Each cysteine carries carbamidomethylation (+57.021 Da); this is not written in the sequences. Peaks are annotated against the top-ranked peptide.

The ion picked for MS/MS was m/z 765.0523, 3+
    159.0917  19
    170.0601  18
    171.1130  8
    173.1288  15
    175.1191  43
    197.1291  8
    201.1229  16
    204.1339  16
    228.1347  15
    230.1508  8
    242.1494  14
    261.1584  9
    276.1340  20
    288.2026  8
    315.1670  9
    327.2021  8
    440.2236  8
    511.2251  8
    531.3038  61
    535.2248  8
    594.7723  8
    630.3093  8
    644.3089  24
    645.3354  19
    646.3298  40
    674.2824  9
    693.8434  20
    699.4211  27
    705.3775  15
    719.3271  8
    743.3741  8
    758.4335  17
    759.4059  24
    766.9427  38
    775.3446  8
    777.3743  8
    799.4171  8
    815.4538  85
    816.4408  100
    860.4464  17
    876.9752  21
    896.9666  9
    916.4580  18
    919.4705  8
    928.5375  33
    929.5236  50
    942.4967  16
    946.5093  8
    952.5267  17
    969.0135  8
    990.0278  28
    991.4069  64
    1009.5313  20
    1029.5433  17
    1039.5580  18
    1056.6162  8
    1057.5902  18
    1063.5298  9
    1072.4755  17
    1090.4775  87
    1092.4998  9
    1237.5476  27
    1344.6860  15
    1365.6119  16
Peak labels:
159.09: immonium W
175.12: y1
288.20: y2
511.23: b6
531.30: y4
674.28: b7
758.43: y6
775.34: b8
815.45: y7
928.54: y8
991.41: b10
1039.56: y9-NH3
1072.48: b11-H2O
1090.48: b11
1237.55: b12
1365.61: b13
Possible identities:
* SATGGHYTTDVFQIGLNGWLR (confidence 99%)
Formula: C103H153N29O31
Precursor mass error: +2.8 ppm
Bonds covered: 12 of 20
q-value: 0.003
Species: Homo sapiens
Observed mass: 2292.135 Da
Termini: one end was not made by the enzyme

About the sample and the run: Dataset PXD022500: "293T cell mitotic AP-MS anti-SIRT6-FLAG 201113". The sample was sourced from Homo sapiens. The peptides result from digestion with trypsin. The instrument in this experiment was Q Exactive HF; ions were fragmented by HCD.